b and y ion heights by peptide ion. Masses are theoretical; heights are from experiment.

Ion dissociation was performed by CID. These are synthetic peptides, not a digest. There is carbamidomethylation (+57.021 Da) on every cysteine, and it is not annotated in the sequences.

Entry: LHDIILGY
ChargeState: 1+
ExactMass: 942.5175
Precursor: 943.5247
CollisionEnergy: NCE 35
data:
  - [352.187, 1, "y3"]
  - [366.177, 15, "b3"]
  - [479.261, 30, "b4"]
  - [592.345, 71, "b5"]
  - [693.382, 1, "y6"]
  - [705.429, 100, "b6"]
  - [762.451, 54, "b7"]
  - [830.441, 2, "y7"]

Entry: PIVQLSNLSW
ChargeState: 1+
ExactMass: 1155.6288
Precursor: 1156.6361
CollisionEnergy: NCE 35
data:
  - [438.271, 6, "b4"]
  - [551.355, 14, "b5"]
  - [606.288, 2, "y5"]
  - [638.387, 12, "b6"]
  - [719.372, 3, "y6"]
  - [752.430, 13, "b7"]
  - [847.431, 17, "y7"]
  - [865.514, 100, "b8"]
  - [946.499, 6, "y8"]
  - [952.546, 47, "b9"]

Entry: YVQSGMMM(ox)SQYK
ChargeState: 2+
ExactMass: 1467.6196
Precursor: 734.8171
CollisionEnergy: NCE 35
data:
  - [263.139, 11, "b2"]
  - [310.176, 10, "y2"]
  - [391.198, 18, "b3"]
  - [438.235, 4, "y3"]
  - [467.695, 4, "y7++"]
  - [478.230, 9, "b4"]
  - [496.206, 1, "y8++"]
  - [525.267, 31, "y4"]
  - [535.251, 5, "b5"]
  - [603.751, 100, "y10++"]
  - [653.285, 9, "y11++"]
  - [666.292, 15, "b6"]
  - [672.302, 30, "y5"]
  - [797.332, 8, "b7"]
  - [803.343, 50, "y6"]
  - [934.383, 25, "y7"]
  - [944.367, 14, "b8"]
  - [991.405, 54, "y8"]
  - [1031.400, 4, "b9"]
  - [1078.437, 88, "y9"]
  - [1159.458, 11, "b10"]
  - [1206.495, 35, "y10"]
  - [1305.564, 2, "y11"]
  - [1322.521, 10, "b11"]

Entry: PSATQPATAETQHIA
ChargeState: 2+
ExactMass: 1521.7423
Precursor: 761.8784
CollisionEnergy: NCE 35
data:
  - [256.129, 2, "b3"]
  - [340.198, 3, "y3"]
  - [357.177, 5, "b4"]
  - [468.257, 8, "y4"]
  - [471.238, 1, "y9++"]
  - [485.235, 24, "b5"]
  - [569.304, 5, "y5"]
  - [582.288, 1, "b6"]
  - [634.318, 1, "y12++"]
  - [653.325, 9, "b7"]
  - [660.813, 60, "b13++"]
  - [669.836, 4, "y13++"]
  - [698.347, 11, "y6"]
  - [713.352, 5, "y14++"]
  - [717.355, 64, "b14++"]
  - [754.373, 1, "b8"]
  - [769.384, 4, "y7"]
  - [825.410, 3, "b9"]
  - [870.432, 11, "y8"]
  - [941.469, 2, "y9"]
  - [954.453, 5, "b10"]
  - [1038.521, 100, "y10"]
  - [1055.500, 1, "b11"]
  - [1166.580, 7, "y11"]
  - [1183.559, 6, "b12"]
  - [1267.628, 4, "y12"]
  - [1320.618, 2, "b13"]
  - [1338.665, 2, "y13"]

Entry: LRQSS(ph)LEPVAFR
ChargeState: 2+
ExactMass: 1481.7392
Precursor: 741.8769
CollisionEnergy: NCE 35
data:
  - [270.192, 10, "b2"]
  - [322.187, 8, "y2"]
  - [359.698, 1, "y6++"]
  - [383.186, 2, "b6++"]
  - [393.224, 14, "y3"]
  - [398.251, 8, "b3"]
  - [447.708, 2, "b7++"]
  - [485.283, 6, "b4"]
  - [492.293, 3, "y4"]
  - [496.234, 4, "b8++"]
  - [499.739, 4, "y8++"]
  - [543.255, 3, "y9++"]
  - [545.768, 2, "b9++"]
  - [581.287, 2, "b10++"]
  - [589.346, 100, "y5"]
  - [607.284, 3, "y10++"]
  - [652.281, 5, "b5"]
  - [654.821, 5, "b11++"]
  - [685.335, 21, "y11++"]
  - [718.388, 23, "y6"]
  - [765.365, 4, "b6"]
  - [831.472, 29, "y7"]
  - [894.408, 37, "b7"]
  - [998.471, 6, "y8"]
  - [1085.503, 2, "y9"]
  - [1090.529, 7, "b9"]
  - [1161.566, 7, "b10"]
  - [1308.635, 9, "b11"]

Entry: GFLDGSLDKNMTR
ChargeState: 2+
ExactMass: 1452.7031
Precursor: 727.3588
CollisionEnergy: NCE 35
data:
  - [276.167, 4, "y2"]
  - [318.181, 3, "b3"]
  - [382.690, 2, "y6++"]
  - [407.207, 7, "y3"]
  - [433.208, 7, "b4"]
  - [439.232, 4, "y7++"]
  - [467.237, 1, "b9++"]
  - [482.748, 6, "y8++"]
  - [490.230, 2, "b5"]
  - [511.258, 100, "y9++"]
  - [521.250, 25, "y4"]
  - [524.259, 3, "b10++"]
  - [568.772, 43, "y10++"]
  - [577.262, 6, "b6"]
  - [589.779, 4, "b11++"]
  - [625.314, 53, "y11++"]
  - [640.303, 5, "b12++"]
  - [649.345, 51, "y5"]
  - [690.346, 7, "b7"]
  - [698.848, 42, "y12++"]
  - [764.372, 41, "y6"]
  - [805.373, 13, "b8"]
  - [877.456, 23, "y7"]
  - [933.468, 5, "b9"]
  - [964.488, 17, "y8"]
  - [1021.510, 52, "y9"]
  - [1047.510, 6, "b10"]
  - [1136.536, 31, "y10"]
  - [1178.551, 8, "b11"]
  - [1249.620, 6, "y11"]
  - [1279.599, 5, "b12"]

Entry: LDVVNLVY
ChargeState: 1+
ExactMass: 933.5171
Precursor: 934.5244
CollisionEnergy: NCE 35
data:
  - [328.187, 1, "b3"]
  - [427.255, 2, "b4"]
  - [508.277, 4, "y4"]
  - [541.298, 7, "b5"]
  - [654.382, 43, "b6"]
  - [706.413, 1, "y6"]
  - [753.451, 100, "b7"]